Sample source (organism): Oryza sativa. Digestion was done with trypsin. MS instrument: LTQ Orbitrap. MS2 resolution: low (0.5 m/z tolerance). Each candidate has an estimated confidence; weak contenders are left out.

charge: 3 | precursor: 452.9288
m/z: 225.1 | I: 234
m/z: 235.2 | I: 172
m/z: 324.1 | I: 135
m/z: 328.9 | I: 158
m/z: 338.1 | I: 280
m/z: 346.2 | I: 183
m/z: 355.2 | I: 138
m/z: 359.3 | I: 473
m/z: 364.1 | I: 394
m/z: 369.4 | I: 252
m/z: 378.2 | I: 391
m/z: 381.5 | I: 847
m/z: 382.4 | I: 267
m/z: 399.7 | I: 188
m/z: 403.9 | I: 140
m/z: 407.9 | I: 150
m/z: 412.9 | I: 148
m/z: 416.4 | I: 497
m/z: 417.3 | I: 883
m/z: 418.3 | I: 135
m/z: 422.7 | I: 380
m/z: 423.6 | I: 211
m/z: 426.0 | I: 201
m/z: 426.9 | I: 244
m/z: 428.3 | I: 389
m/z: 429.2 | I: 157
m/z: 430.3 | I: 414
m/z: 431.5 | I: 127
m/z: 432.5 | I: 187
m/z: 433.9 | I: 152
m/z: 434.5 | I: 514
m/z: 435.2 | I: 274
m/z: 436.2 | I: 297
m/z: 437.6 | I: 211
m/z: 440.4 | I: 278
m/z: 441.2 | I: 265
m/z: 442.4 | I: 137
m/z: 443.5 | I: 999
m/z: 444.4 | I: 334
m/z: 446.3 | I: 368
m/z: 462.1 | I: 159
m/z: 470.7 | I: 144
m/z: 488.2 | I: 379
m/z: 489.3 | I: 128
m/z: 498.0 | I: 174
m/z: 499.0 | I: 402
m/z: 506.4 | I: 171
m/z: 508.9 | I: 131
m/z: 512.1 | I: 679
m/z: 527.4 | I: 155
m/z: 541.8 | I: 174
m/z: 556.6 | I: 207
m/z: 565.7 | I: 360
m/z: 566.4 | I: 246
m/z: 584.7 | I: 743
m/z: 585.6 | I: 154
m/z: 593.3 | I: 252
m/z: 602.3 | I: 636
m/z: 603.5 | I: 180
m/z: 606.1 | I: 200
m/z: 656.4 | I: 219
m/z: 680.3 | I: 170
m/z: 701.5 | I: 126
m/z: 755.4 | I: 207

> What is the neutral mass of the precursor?
The calculation (m/z − 1.00728) × 3 returns 1355.765 Da.

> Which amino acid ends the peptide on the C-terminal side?
Lysine, written K.

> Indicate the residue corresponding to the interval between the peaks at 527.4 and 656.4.
It works out to 129.0, which fits glutamate (E) (residue mass 129.0).

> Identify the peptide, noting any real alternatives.
RKLEEVNAAAQK
Match confidence: very strong
Close rivals: none

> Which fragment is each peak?
417.3 = y4 | 602.3 = y6 | 378.2 = b6^2+ | 488.2 = y5 | 435.2 = b7^2+ | 656.4 = b5 | 755.4 = b6 | 606.1 = b11^2+ | 346.2 = y3 | 603.5 = y6 M+1 | 541.8 = b10^2+ | 506.4 = b9^2+ | 527.4 = b4 | 470.7 = b8^2+ | 418.3 = y4 M+1 | 489.3 = y5 M+1 | 701.5 = y7

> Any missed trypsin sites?
The number of missed sites is 2: after R1 and K2.